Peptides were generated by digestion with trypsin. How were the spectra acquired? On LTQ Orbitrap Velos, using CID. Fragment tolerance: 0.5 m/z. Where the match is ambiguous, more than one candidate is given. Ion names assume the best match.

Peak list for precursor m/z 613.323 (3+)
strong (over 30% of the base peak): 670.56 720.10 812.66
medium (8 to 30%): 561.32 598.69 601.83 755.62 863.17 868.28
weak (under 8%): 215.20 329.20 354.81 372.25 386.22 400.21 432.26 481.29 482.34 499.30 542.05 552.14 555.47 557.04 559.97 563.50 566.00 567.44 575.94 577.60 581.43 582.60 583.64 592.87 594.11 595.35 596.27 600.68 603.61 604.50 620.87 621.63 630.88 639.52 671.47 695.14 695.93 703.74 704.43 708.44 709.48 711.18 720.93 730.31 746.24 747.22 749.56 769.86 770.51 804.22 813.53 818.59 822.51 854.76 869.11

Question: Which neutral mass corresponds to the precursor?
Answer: 1836.947 Da, i.e. (m/z − 1.00728) × 3.

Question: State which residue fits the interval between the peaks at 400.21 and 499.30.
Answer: The gap amounts to 99.09; the matching residue is valine (V) at residue mass 99.07.

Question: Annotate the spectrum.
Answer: [(432.26, "y4"), (561.32, "y5"), (708.44, "y6"), (822.51, "y7"), (563.50, "y9(2+)"), (620.87, "y10(2+)"), (670.56, "y11(2+)"), (720.10, "y12(2+)"), (755.62, "y13(2+)"), (812.66, "y14(2+)"), (863.17, "y15(2+)"), (215.20, "b2"), (400.21, "b4"), (499.30, "b5"), (566.00, "b10(2+)"), (639.52, "b11(2+)"), (709.48, "y6 isotope")]

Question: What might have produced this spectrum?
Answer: {"ITNAVVDRFNFEGSLR": "99%"}

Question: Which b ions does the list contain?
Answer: b2, b4, b5, b10 and b11.